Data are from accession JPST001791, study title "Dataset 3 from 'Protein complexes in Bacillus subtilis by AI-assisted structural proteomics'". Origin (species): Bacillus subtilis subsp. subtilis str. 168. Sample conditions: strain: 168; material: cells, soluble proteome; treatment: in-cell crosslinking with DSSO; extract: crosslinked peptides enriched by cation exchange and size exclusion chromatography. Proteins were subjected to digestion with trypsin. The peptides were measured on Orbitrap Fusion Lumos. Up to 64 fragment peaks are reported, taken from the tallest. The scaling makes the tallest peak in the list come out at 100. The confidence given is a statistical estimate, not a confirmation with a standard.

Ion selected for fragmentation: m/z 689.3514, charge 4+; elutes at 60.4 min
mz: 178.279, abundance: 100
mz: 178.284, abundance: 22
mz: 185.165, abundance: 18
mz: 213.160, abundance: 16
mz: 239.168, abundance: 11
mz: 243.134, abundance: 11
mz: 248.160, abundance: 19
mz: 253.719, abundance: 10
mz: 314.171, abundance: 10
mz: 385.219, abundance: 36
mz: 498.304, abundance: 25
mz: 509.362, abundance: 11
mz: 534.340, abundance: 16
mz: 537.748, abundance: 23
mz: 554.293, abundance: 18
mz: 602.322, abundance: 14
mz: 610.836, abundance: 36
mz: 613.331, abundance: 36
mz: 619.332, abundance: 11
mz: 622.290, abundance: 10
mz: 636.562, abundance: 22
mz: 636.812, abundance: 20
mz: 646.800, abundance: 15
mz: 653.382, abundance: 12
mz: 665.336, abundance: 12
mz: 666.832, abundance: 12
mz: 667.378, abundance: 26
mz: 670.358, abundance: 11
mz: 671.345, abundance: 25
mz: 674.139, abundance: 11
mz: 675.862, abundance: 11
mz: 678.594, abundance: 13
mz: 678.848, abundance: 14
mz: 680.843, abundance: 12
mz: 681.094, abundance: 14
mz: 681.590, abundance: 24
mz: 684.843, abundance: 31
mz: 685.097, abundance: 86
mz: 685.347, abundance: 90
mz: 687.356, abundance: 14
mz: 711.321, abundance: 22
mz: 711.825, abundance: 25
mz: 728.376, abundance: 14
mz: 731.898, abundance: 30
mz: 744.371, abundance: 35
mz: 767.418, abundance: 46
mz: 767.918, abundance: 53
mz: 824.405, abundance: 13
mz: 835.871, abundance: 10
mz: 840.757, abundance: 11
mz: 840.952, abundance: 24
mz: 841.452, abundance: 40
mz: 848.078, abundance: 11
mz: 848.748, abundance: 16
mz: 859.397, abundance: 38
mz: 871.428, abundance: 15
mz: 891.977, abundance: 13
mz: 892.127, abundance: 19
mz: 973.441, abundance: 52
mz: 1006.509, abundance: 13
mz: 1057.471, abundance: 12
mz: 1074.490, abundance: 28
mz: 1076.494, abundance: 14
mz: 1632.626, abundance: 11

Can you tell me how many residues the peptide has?
A total of 24 residues.

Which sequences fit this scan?
VLAHISKDENLIEAFTNDMDIHTK [firm]

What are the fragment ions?
185.17 → a2
213.16 → b2
243.13 → IE internal
248.16 → y2
314.17 → IEA internal
385.22 → y3
498.30 → y4
534.34 → b5
537.75 → y9++
554.29 → b10++
602.32 → b11-NH3++
610.84 → b11++
613.33 → y5
646.80 → y11++
667.38 → b12++
684.84 → p-H2O++++
685.10 → p-NH3++++
685.35 → p-NH3++++ iso1
711.32 → y12++
711.83 → y12++ iso1
731.90 → b13++
744.37 → y6
767.42 → b14++
767.92 → b14++ iso1
824.41 → y14++
840.95 → b15++
841.45 → b15++ iso1
848.08 → y22+++
859.40 → y7
973.44 → y8
1057.47 → y9-NH3
1074.49 → y9